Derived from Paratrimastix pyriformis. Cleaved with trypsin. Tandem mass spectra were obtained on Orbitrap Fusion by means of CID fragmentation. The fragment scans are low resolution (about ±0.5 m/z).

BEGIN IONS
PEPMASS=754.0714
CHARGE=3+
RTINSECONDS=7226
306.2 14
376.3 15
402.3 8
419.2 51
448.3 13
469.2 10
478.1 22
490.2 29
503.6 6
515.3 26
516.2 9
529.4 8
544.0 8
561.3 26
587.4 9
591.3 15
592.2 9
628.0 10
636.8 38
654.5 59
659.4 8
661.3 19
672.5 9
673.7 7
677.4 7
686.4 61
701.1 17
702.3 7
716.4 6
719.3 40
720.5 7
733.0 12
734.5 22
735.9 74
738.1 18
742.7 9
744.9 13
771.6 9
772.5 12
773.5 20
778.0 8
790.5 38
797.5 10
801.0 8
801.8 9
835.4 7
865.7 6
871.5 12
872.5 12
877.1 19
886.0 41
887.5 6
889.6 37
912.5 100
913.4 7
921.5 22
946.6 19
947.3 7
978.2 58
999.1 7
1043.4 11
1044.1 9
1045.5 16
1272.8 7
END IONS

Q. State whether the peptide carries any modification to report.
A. Yep: a TMT 6/10/11-plex tag on the N-terminus.

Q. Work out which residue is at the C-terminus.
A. R (arginine).

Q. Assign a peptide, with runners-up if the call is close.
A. [+229.1629]-ATLPGQTGMEGVVAQTAIMR (prob. 99%)

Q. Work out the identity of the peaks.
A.
| m/z | ion |
|---|---|
| 306.2 | y2 |
| 419.2 | y3 |
| 490.2 | y4 |
| 591.3 | y5 |
| 719.3 | y6 |
| 790.5 | y7 |
| 889.6 | y8 |
| 1045.5 | y10 |
| 402.3 | b2 |
| 515.3 | b3 |
| 797.5 | b6 |
| 1272.8 | b11 |
| 636.8 | b11²⁺ |
| 686.4 | b12²⁺ |
| 735.9 | b13²⁺ |
| 771.6 | b14²⁺ |
| 835.4 | b15²⁺ |
| 886.0 | b16²⁺ |
| 978.2 | b18²⁺ |
| 1043.4 | b19²⁺ |
| 871.5 | y8-H2O |
| 872.5 | y8-NH3 |
| 628.0 | b11-H2O²⁺ |
| 677.4 | b12-H2O²⁺ |
| 877.1 | b16-H2O²⁺ |
| 912.5 | b17-H2O²⁺ |
| 516.2 | b3+i |

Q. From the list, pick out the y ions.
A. y2, y3, y4, y5, y6, y7, y8 and y10.

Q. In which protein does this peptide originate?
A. Pyridoxamine 5'-phosphate oxidase-related FMN-binding (PAPYR_3113, A0ABQ8UMU6), residues 179 to 198.

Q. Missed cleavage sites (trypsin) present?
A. None were missed.